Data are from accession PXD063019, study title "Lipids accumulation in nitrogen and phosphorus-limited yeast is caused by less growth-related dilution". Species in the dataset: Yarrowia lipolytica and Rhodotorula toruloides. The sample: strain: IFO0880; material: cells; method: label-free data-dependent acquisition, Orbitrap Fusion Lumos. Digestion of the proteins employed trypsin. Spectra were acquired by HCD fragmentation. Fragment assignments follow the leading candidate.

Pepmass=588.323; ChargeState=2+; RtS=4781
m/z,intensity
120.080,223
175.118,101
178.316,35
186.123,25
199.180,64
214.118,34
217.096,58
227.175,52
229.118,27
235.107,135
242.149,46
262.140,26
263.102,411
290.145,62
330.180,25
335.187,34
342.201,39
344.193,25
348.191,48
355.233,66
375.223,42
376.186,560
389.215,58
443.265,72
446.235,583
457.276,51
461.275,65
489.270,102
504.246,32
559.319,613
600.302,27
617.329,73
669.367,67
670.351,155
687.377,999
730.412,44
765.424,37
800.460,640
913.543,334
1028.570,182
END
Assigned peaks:
  175.12 y1 +R
  290.15 y2 +D
  389.22 y3 +V
  446.24 y4 +G
  559.32 y5 +L
  687.38 y6 +Q
  344.19 y6(2+)
  800.46 y7 +L
  913.54 y8 +L
  457.28 y8(2+)
  1028.57 y9 +D
  263.10 b2 +FD
  376.19 b3 +L
  489.27 b4 +L
  617.33 b5 +Q
  730.41 b6 +L
  669.37 y6-H2O
  670.35 y6-NH3
  335.19 y6-H2O(2+)
  600.30 b5-NH3
  235.11 a2
  348.19 a3
  461.28 a4
  199.18 int LL-CO
  227.18 int LL
  229.12 int DL
  242.15 int LQ
  342.20 int DLL
  355.23 int LLQ
  120.08 imm(F)
Leading candidate: FDLLQLGVDR (prob. 0.99)
Mods: none
Matched intensity: 94%
Residues the ladder does not order: none